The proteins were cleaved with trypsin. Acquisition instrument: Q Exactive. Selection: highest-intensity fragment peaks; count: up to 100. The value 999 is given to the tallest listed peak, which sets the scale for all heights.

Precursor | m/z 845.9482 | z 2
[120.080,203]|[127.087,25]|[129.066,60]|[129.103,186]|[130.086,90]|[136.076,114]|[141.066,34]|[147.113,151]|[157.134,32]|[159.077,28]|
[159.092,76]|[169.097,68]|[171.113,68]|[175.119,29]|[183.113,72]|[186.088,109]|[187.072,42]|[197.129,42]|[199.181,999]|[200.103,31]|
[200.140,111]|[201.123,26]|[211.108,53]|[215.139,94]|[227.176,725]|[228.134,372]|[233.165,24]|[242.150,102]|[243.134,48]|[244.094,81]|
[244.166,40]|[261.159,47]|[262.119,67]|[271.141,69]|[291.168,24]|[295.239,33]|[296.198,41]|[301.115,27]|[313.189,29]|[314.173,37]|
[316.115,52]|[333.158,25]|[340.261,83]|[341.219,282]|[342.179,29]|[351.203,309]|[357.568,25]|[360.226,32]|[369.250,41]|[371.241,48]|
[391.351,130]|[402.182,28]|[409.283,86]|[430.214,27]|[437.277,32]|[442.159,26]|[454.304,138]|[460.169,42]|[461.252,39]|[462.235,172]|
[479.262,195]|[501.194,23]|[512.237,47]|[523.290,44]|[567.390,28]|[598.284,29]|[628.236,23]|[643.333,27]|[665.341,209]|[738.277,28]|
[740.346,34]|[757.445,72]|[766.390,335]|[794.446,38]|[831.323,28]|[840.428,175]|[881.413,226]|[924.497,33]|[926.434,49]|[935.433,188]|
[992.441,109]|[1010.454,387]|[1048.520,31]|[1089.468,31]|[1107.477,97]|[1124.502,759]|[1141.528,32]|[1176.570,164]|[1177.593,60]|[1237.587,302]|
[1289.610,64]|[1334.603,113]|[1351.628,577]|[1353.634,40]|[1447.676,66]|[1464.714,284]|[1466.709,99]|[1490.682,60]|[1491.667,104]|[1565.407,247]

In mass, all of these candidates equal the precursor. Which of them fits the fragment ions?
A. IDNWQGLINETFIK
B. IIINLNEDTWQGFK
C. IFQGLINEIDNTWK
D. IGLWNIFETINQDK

Answer B: IIINLNEDTWQGFK. Count the b and y ions that match: 1 for A, 15 for B, 2 for C and 2 for D.

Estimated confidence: firm, 99%
Fragment matches: 120.080 = Imm-F; 129.103 = y1-H2O; 130.086 = y1-NH3; 147.113 = y1; 159.092 = Imm-W; 186.088 = internal QG; 199.181 = a2; 200.140 = internal IN-CO; 227.176 = b2; 228.134 = internal IN; 244.094 = internal NE; 333.158 = internal QGF; 340.261 = b3; 341.219 = internal IIN; 342.179 = internal NLN; 351.203 = y3; 437.277 = b4-NH3; 454.304 = b4; 460.169 = internal NEDT; 461.252 = y4-H2O; 462.235 = y4-NH3; 479.262 = y4; 567.390 = b5; 665.341 = y5; 766.390 = y6; 881.413 = y7; 992.441 = y8-H2O; 1010.454 = y8; 1107.477 = y9-NH3; 1124.502 = y9; 1237.587 = y10; 1334.603 = y11-NH3; 1351.628 = y11; 1447.676 = y12-NH3; 1464.714 = y12